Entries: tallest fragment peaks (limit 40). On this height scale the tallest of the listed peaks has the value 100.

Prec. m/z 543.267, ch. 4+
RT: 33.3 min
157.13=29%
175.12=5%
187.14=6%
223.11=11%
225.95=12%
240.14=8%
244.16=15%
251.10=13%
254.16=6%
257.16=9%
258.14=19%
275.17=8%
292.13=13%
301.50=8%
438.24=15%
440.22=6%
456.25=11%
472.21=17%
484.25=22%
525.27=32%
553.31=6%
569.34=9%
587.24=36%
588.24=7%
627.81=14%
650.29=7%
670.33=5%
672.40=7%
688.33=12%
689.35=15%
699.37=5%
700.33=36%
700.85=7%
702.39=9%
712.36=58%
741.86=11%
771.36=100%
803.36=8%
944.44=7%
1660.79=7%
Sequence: ALDRAEDPRETLDYSYQK
Confidence in the match: good, 90%
Other contenders: none
Mods: none
Chemical formula: C93H144N26O34
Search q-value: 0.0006
Protein: PspA/IM30 family protein (OGH68_09520, A0ABY6I4D9)
Protein positions: 15-32
Protein's organism: Streptomyces peucetius
Labelled peaks:
157.13=29% <a2>
175.12=5% <?>
187.14=6% <?>
223.11=11% <internal YS-CO>
225.95=12% <?>
240.14=8% <?>
244.16=15% <?>
251.10=13% <internal YS>
254.16=6% <internal PR>
257.16=9% <y2-H2O>
258.14=19% <y2-NH3>
275.17=8% <y2>
292.13=13% <internal YQ>
301.50=8% <?>
438.24=15% <y3>
440.22=6% <?>
456.25=11% <b4>
472.21=17% <internal DRAE>
484.25=22% <internal PRET>
525.27=32% <y4>
553.31=6% <?>
569.34=9% <?>
587.24=36% <?>
588.24=7% <?>
627.81=14% <b11^2>
650.29=7% <?>
670.33=5% <?>
672.40=7% <?>
688.33=12% <y5>
689.35=15% <?>
699.37=5% <?>
700.33=36% <?>
700.85=7% <?>
702.39=9% <?>
712.36=58% <internal PRETLD>
741.86=11% <b13^2>
771.36=100% <b7>
803.36=8% <y6>
944.44=7% <?>
1660.79=7% <?>

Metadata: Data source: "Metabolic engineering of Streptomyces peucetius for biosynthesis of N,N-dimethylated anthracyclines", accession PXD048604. Material from Streptomyces peucetius subsp. caesius was analysed. Proteolytic enzyme: trypsin. Instrument: Q Exactive HF, HCD.